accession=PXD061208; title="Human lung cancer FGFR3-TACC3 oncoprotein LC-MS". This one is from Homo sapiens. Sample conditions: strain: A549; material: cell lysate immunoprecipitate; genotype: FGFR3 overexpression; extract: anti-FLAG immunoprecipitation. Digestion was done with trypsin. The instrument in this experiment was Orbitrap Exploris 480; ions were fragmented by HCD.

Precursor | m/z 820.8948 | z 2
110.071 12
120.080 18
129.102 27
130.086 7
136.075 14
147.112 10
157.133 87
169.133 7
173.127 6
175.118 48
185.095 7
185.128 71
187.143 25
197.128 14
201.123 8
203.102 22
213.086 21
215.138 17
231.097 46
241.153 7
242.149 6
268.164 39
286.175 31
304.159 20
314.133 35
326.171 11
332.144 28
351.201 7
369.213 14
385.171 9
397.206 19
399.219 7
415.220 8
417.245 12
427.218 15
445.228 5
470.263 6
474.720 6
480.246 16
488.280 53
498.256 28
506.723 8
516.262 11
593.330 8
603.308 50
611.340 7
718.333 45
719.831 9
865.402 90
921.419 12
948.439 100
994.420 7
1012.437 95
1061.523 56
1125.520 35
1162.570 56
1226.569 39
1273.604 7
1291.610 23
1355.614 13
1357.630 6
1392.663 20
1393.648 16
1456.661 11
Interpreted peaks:
175.118 → y1 +R
304.159 → y2 +E
417.245 → y3 +I
488.280 → y4 +A
603.308 → y5 +D
718.333 → y6 +D
865.402 → y7 +F
1012.437 → y8 +M[Oxidation]
506.723 → y8²⁺
1125.520 → y9 +I
1226.569 → y10 +T
1355.614 → y11 +E
1456.661 → y12 +T
185.128 → b2 +AL
286.175 → b3 +T
415.220 → b4 +E
516.262 → b5 +T
948.439 → y8-CH4SO
994.420 → y8-H2O
474.720 → y8-CH4SO²⁺
1061.523 → y9-CH4SO
1162.570 → y10-CH4SO
1291.610 → y11-CH4SO
1392.663 → y12-CH4SO
719.831 → y12-H2O²⁺
268.164 → b3-H2O
397.206 → b4-H2O
498.256 → b5-H2O
611.340 → b6-H2O
157.133 → a2
187.143 → int. LT-CO
197.128 → int. LT-H2O
203.102 → int. TE-CO
213.086 → int. TE-H2O
215.138 → int. LT
231.097 → int. TE
314.133 → int. TET-H2O
332.144 → int. TET
445.228 → int. LTET
120.080 → F immonium
Top candidate: ALTETIM[Oxidation]FDDAIER [secure, 99%]
PTMs: oxidation on M7
Chemical formula: C70H113N17O26S
Theoretical neutral mass: 1639.7763 Da
Share of listed intensity explained: 84%
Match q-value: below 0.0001
Residues the ladder does not order: A1-L2